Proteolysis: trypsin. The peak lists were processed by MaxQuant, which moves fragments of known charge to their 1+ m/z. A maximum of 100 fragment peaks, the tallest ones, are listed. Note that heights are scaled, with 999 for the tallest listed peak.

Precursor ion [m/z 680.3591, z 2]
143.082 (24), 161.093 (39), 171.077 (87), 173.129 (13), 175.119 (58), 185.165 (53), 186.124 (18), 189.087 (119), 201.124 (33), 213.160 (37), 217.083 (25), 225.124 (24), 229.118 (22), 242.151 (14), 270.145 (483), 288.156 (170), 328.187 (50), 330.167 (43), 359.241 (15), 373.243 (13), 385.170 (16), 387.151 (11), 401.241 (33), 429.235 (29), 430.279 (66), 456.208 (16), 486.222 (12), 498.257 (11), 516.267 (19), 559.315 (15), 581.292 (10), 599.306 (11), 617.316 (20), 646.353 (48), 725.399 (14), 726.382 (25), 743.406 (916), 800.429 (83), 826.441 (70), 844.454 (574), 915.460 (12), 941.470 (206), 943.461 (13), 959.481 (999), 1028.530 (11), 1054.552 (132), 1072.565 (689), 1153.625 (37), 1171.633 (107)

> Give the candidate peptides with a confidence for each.
1. STVLDTPSEAAIR 99%

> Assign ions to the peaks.
AA internal	143.082
a2	161.093
b2-H2O	171.077
TV-CO internal	173.129
y1	175.119
VL-CO internal	185.165
b2	189.087
TV internal	201.124
VL internal	213.160
DT internal	217.083
LD internal	229.118
b3-H2O	270.145
b3	288.156
VLD internal	328.187
LDT internal	330.167
y3	359.241
a4	373.243
PSEA internal	385.170
b4	401.241
TVLD internal	429.235
y4	430.279
PSEAA internal	456.208
b5-H2O	498.257
b5	516.267
b6-H2O	599.306
b6	617.316
y6	646.353
y7-H2O	725.399
y7-NH3	726.382
y7	743.406
y8-H2O	826.441
y8	844.454
y9-H2O	941.470
y9	959.481
y10-H2O	1054.552
y10	1072.565
y11-H2O	1153.625
y11	1171.633

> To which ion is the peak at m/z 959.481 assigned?
The peak at m/z 959.481 is y9: the last 9 residues (DTPSEAAIR), charge 1+.

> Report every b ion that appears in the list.
b2, b3, b4, b5 and b6.

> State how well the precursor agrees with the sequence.
Calc. m/z 680.3594, error -0.4 ppm.